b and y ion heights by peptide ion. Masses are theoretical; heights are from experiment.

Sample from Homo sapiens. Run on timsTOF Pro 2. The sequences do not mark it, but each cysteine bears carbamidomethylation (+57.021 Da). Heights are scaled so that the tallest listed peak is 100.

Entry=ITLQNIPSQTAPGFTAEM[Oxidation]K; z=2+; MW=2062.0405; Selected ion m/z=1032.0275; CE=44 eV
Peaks
423.191 : 100.00 y3
494.228 : 44.60 y4
570.325 : 57.32 b5
595.276 : 24.23 y5
683.409 : 58.45 b6
780.461 : 50.39 b7
896.418 : 4.61 y8
967.455 : 38.09 y9
995.552 : 36.91 b9
1167.637 : 38.09 b11
1380.646 : 22.69 y13
//

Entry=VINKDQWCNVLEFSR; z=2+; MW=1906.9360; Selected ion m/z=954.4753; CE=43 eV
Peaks
409.219 : 23.27 y3
455.298 : 29.71 b4
538.262 : 68.31 y4
570.325 : 57.91 b5
651.346 : 65.33 y5
698.383 : 59.91 b6
750.414 : 52.00 y6
884.462 : 100.00 b7
1210.567 : 49.00 y9
1499.731 : 52.00 b12
//

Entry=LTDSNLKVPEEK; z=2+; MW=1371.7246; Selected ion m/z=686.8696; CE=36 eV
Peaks
215.139 : 59.47 b2
276.155 : 100.00 y2
502.251 : 54.05 y4
531.241 : 33.20 b5
601.319 : 54.44 y5
729.414 : 49.41 y6
772.420 : 19.69 b7
842.498 : 37.06 y7
871.488 : 43.24 b8
1158.600 : 3.86 y10
1259.648 : 51.37 y11
//

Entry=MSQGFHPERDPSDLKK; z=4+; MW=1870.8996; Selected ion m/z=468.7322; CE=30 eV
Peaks
275.208 : 31.59 y2
388.292 : 43.26 y3
551.228 : 21.78 b5
592.817 : 100.00 y10 2+
661.347 : 57.67 y11 2+
687.404 : 38.04 y6
734.881 : 61.67 y12 2+
763.392 : 58.59 y13 2+
799.357 : 66.89 b14 2+
802.430 : 34.67 y7
827.421 : 38.35 y14 2+
//

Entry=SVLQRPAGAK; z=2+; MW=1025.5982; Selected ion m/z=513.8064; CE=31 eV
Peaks
275.171 : 61.72 y3
346.208 : 37.92 y4
443.261 : 34.94 y5
584.352 : 34.57 b5
599.362 : 37.92 y6
681.404 : 39.40 b6
727.421 : 100.00 y7
752.441 : 34.94 b7
809.463 : 53.52 b8
840.505 : 36.79 y8
880.500 : 36.06 b9
//

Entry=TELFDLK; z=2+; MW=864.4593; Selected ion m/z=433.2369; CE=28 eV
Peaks
231.098 : 52.64 b2
260.197 : 57.08 y2
375.224 : 37.06 y3
522.292 : 34.11 y4
635.376 : 100.00 y5
764.419 : 34.42 y6
//

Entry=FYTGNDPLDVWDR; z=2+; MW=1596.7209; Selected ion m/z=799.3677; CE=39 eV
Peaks
290.146 : 42.36 y2
311.139 : 38.87 b2
412.187 : 47.61 b3
476.225 : 55.47 y3
575.294 : 55.47 y4
583.251 : 42.80 b5
690.321 : 48.90 y5
698.278 : 86.91 b6
803.405 : 41.92 y6
900.457 : 91.70 y7
908.415 : 45.41 b8
1015.484 : 100.00 y8
1023.442 : 27.95 b9
1122.510 : 13.98 b10
1129.527 : 43.68 y9
1186.549 : 21.40 y10
1287.596 : 39.31 y11
1423.616 : 4.37 b12
//

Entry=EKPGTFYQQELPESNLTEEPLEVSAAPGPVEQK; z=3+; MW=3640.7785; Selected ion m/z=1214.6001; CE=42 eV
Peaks
513.267 : 66.02 b5
657.357 : 93.99 y6
754.409 : 56.01 y7
823.398 : 24.00 b7
825.446 : 59.33 y8
896.484 : 85.99 y9
931.452 : 100.00 b16 2+
983.516 : 79.98 y10
1082.584 : 70.02 y11
1111.018 : 39.99 b19 2+
1159.545 : 45.34 b20 2+
1161.079 : 46.00 y22 2+
1321.642 : 33.33 b11
1330.142 : 81.98 b23 2+
1421.763 : 19.34 y14
1444.695 : 61.33 b26 2+
1550.806 : 72.02 y15
//

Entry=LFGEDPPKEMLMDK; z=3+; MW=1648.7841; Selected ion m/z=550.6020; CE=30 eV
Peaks
261.160 : 28.44 b2
318.181 : 22.41 b3
393.180 : 32.32 y3
496.251 : 24.78 y8 2+
506.264 : 27.59 y4
544.778 : 100.00 y9 2+
562.251 : 33.18 b5
602.291 : 44.82 y10 2+
637.305 : 9.48 y5
695.323 : 79.30 y12 2+
766.347 : 26.07 y6
768.857 : 56.25 y13 2+
894.442 : 19.82 y7
991.495 : 55.81 y8
1088.548 : 17.68 y9
//

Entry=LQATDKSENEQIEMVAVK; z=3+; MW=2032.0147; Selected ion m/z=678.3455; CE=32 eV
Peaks
242.150 : 56.59 b2
246.181 : 57.91 y2
317.218 : 36.84 y3
416.287 : 53.96 y4
437.219 : 25.00 b8 2+
547.327 : 99.12 y5
558.762 : 68.85 b10 2+
622.791 : 34.20 b11 2+
657.357 : 94.73 b6
676.370 : 100.00 y6
679.333 : 75.44 b12 2+
752.887 : 64.45 y13 2+
789.454 : 58.35 y7
809.375 : 32.45 b14 2+
810.401 : 80.27 y14 2+
860.925 : 47.80 y15 2+
873.431 : 73.68 b8
896.443 : 79.39 y16 2+
917.512 : 29.83 y8
960.473 : 67.09 y17 2+
1116.517 : 39.04 b10
1244.575 : 23.68 b11
//